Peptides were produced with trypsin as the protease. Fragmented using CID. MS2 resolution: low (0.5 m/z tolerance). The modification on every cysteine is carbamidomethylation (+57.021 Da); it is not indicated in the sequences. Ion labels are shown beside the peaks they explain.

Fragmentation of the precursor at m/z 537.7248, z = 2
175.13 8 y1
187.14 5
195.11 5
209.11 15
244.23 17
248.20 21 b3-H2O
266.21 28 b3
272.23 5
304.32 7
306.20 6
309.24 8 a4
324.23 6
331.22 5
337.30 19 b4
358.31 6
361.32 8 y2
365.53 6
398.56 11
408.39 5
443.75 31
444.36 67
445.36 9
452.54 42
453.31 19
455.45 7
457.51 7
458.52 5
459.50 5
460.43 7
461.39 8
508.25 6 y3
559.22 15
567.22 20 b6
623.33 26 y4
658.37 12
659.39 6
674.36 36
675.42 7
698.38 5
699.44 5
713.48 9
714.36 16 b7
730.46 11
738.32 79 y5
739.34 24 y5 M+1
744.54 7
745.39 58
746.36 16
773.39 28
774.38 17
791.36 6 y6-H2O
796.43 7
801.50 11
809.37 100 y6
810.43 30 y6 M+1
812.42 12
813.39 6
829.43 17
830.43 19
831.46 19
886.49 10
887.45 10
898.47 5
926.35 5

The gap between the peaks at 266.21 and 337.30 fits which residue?
The observed gap, 71.09, agrees with the residue mass of alanine (A), 71.04.

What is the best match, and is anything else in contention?
1. AGHADDM(ox)WR, high

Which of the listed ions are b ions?
b3, b4, b6 and b7.

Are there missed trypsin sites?
Missed cleavages: none.

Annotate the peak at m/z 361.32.
m/z 361.32 is labelled y2, which refers to the last 2 residues (WR), charge 1+.